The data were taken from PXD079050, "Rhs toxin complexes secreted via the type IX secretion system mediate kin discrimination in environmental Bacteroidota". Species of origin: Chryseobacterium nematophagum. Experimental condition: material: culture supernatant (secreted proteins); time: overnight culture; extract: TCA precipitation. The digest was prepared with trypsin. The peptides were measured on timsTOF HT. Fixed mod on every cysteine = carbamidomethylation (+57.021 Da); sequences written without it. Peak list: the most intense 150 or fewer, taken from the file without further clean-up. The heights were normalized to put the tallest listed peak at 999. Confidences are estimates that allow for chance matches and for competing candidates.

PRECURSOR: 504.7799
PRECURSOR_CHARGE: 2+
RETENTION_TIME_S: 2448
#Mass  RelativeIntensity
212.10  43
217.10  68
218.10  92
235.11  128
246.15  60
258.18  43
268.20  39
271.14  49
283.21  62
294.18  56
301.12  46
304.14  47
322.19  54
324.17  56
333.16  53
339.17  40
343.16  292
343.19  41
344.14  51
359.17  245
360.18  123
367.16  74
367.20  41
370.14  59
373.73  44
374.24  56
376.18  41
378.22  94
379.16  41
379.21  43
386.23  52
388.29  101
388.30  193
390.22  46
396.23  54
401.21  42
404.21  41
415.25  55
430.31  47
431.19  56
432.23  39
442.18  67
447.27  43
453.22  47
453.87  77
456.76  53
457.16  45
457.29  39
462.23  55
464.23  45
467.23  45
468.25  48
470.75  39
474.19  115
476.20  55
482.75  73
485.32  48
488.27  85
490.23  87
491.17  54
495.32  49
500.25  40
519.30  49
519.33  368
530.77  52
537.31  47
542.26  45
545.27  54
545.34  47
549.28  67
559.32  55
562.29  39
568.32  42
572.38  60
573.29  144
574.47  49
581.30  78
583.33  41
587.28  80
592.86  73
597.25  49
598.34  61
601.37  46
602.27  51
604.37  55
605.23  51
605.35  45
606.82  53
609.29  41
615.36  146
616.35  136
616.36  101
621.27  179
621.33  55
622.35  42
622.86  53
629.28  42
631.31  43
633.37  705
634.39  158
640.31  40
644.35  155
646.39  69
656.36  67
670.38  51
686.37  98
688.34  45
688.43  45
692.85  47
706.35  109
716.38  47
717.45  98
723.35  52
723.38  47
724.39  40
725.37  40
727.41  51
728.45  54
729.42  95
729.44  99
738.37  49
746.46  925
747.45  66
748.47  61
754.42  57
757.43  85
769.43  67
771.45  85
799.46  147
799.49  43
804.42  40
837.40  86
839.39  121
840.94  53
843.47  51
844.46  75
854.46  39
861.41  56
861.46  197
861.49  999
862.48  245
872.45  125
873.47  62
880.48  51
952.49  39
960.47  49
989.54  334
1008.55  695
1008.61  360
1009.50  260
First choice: FDINMIKK
Confidence in the match: 99%
Bonds covered: 5 of 7; Observed mass: 1007.545 Da; Peptide ends: one end was not made by the enzyme; Residues the ladder does not order: I6-K8
Peak annotations: [(235.11, "a2+"), (258.18, "y2-NH3+"), (359.17, "INM internal"), (373.73, "y6++"), (376.18, "b3+"), (388.30, "y3+"), (462.23, "a4+"), (490.23, "b4+"), (519.33, "y4+"), (616.35, "y5-NH3+"), (621.27, "b5+"), (633.37, "y5+"), (729.44, "y6-NH3+"), (746.46, "y6+"), (843.47, "y7-H2O+"), (844.46, "y7-NH3+"), (861.49, "y7+"), (862.48, "y7+ isotope"), (1008.55, "p+")]